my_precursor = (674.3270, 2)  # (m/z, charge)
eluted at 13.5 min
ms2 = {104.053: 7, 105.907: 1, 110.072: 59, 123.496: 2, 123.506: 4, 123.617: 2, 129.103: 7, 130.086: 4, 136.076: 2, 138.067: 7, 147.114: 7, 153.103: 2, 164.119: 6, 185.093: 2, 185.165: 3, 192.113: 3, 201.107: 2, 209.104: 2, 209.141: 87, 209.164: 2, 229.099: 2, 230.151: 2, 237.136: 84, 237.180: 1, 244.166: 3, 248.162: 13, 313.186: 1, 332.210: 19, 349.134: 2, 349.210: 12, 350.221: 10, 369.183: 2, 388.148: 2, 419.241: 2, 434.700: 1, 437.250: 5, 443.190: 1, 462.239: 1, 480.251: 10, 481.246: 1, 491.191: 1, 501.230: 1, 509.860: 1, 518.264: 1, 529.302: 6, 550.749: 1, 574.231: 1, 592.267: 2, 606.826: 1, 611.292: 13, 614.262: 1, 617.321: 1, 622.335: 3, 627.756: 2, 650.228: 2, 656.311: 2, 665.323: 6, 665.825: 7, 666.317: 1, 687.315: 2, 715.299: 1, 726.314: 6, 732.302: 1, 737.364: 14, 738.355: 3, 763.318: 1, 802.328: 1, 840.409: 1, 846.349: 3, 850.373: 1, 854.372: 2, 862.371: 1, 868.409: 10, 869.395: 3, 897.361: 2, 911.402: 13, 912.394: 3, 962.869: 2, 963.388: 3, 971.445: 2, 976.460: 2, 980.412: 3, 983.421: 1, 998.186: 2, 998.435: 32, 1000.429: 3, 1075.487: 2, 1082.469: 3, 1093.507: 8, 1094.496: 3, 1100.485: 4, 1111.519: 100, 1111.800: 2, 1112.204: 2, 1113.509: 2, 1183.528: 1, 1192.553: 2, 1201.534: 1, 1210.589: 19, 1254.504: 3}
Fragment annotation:
- Imm-M, 104.053
- Imm-H, 110.072
- y1-H2O, 129.103
- y1-NH3, 130.086
- y1, 147.114
- a2, 209.141
- y2-H2O, 230.151
- b2, 237.136
- y2, 248.162
- b3-H2O, 332.210
- y3, 349.210
- b3, 350.221
- b7++, 369.183
- internal SGQD, 388.148
- b4-H2O, 419.241
- b8++, 434.700
- b4, 437.250
- y4-H2O, 462.239
- y4, 480.251
- b10++, 550.749
- b11-H2O++, 592.267
- y5, 611.292
- b6, 622.335
- precursor-H2O++, 665.323
- precursor-H2O++ isotope, 665.825
- y6, 726.314
- b7, 737.364
- a8, 840.409
- y7, 854.372
- b8, 868.409
- y8, 911.402
- y9-H2O, 980.412
- y9, 998.435
- y10-H2O, 1093.507
- y10-NH3, 1094.496
- b10, 1100.485
- y10, 1111.519
- b11-H2O, 1183.528
- b11, 1201.534
- y11, 1210.589
Match: HVLSGQDMMTTK
Probability correct: 99%
Could also be: nothing close
Calculated monoisotopic mass: 1346.6323 Da | Precursor mass error: +5.3 ppm | Explained intensity: 82% | Bond coverage: 11 of 11 | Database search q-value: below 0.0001 | Protein match: Peptide-binding protein (C3Y92_03990, A0A4P6HJ31) | Precursor neutral mass: 1346.639 Da | Order taken from the database: none

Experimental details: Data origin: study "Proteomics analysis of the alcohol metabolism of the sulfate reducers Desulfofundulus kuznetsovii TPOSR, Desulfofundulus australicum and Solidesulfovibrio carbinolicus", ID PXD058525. Recorded for this sample: material: cells; genotype: wild type; treatment: electron donor: ethanol; dose: 20 mM; medium: sulfate basal medium with cobalt and vitamin B12; time: mid-exponential phase. Proteins were digested with trypsin. Instrument: Orbitrap Exploris 480; fragmentation: HCD.